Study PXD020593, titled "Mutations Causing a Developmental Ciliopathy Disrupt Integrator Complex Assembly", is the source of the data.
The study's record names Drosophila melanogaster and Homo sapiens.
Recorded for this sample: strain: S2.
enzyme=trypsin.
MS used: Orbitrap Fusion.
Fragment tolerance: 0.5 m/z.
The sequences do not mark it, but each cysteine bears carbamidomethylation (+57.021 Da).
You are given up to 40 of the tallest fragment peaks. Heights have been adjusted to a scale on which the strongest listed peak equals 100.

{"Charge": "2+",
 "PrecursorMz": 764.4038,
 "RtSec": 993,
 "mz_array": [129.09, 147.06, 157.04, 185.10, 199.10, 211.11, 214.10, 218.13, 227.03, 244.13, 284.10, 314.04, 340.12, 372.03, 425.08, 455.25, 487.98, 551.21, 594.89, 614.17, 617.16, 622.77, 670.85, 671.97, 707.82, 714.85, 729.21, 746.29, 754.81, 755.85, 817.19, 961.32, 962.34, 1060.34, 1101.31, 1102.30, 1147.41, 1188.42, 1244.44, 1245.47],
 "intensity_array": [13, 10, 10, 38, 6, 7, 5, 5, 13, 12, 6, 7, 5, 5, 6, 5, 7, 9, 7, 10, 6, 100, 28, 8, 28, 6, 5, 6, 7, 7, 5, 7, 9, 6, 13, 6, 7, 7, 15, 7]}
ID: ALVPSDQAEQATVAK
ID confidence: confident
Competing matches: nothing close
Modified residues: none
Mass error: -0.6 ppm
Cleavages seen: 9 of 14
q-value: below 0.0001
Protein's organism: Drosophila melanogaster
Precursor neutral mass: 1526.793 Da
Order not shown by the fragments: A1-L2, D6-Q7, Q10-V13
Matched peaks: 129.09 is y1-H2O, 147.06 is y1, 157.04 is a2, 185.10 is b2, 218.13 is y2, 284.10 is b3, 614.17 is y12-H2O(2+) or y12-NH3(2+), 617.16 is y6, 622.77 is y12(2+), 746.29 is y7, 817.19 is y8, 1060.34 is y10, 1147.41 is y11, 1244.44 is y12, 1245.47 is y12 iso1